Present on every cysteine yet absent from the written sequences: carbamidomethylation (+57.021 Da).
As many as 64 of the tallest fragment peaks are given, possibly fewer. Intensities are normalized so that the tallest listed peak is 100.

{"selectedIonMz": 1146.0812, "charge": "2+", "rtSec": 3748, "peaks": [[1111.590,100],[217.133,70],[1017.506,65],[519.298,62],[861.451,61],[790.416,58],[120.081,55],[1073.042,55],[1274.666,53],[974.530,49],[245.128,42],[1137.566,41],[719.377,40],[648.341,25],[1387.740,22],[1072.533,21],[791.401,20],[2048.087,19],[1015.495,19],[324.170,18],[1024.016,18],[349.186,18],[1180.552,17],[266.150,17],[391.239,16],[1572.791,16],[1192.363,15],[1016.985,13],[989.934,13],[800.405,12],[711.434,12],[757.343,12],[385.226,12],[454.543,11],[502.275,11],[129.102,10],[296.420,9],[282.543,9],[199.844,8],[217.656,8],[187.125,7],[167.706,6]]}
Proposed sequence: FPPATENFLYHLAAAEQMLK 0.99
Modifications: none
Theoretical neutral mass: 2290.1456 Da
Precursor neutral mass: 2290.148 Da
Residues the ladder does not order: P3-N7, M18-L19
Identified fragments: 391.24 y3 | 519.30 y4 | 648.34 y5 | 719.38 y6 | 790.42 y7 | 861.45 y8 | 974.53 y9 | 1111.59 y10 | 1274.67 y11 | 1387.74 y12 | 1024.02 y18++ | 1072.53 y19++ | 245.13 b2 | 757.34 b7 | 1017.51 b9 | 1180.55 b10 | 1572.79 b14 | 1073.04 b19++ | 129.10 y1-H2O | 502.28 y4-NH3 | 1015.50 y18-NH3++ | 324.17 b3-H2O | 217.13 a2 | 1137.57 precursor-NH3++ | 266.15 int. PPA | 120.08 F immonium

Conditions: The sample was prepared from Homo sapiens. Proteins were digested with trypsin. The peptide ions were fragmented by HCD.